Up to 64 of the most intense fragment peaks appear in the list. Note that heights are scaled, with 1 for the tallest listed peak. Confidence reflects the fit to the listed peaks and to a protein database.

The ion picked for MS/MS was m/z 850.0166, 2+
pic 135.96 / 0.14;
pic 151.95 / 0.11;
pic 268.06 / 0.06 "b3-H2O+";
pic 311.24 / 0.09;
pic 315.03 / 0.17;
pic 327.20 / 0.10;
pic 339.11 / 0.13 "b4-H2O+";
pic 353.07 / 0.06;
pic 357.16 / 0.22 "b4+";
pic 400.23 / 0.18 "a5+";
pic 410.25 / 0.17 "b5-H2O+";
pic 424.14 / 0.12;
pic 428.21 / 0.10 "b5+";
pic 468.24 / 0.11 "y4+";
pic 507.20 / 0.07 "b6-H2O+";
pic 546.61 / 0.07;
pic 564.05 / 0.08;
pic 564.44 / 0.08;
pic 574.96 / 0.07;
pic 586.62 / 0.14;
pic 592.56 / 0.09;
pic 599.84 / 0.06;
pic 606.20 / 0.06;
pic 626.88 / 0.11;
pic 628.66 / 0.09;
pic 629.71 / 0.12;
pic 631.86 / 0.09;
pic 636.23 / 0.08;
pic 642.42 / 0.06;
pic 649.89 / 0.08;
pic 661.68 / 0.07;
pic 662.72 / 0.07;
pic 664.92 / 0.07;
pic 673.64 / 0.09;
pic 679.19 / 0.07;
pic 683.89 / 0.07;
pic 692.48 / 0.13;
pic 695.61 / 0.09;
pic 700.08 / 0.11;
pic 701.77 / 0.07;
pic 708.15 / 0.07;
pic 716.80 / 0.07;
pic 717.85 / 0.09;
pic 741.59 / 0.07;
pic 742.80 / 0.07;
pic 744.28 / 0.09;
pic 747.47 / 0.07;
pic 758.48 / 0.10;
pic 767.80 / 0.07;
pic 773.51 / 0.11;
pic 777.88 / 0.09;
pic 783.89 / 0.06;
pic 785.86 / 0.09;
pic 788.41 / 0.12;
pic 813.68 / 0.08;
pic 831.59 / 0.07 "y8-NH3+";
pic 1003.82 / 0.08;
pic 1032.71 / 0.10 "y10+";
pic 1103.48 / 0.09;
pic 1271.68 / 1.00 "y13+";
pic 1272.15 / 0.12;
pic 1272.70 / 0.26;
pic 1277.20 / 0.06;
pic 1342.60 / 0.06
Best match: LATAAPAAAIPALVPVPR, strong
Modifications: none
Error: -0.3 ppm
Share of listed intensity explained: 31%
Measured neutral mass: 1698.019 Da
Stretches of unproven order: L1-A4, P6-A8, A9-V14, P15-R18

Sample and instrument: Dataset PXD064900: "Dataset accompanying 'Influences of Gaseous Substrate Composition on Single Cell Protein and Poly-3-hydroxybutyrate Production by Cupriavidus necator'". Sample from Cupriavidus necator H16. Cupriavidus necator was grown in bioreactors on different H2:CO2 gas ratios (1:1, 3:1, 8:1) to study single cell protein and PHB production. Cell pellets were sampled on days 0, 1 and 7 for label-free proteomics to compare protein expression across gas ratios and time. The sample: strain: H16 (ATCC 17699); material: cell pellet; medium: defined minimal medium DSM 55 modified. Proteolytic enzyme: trypsin. The peptides were measured on Orbitrap Fusion Lumos. Low-resolution MS/MS; allow 0.5 m/z on fragment masses.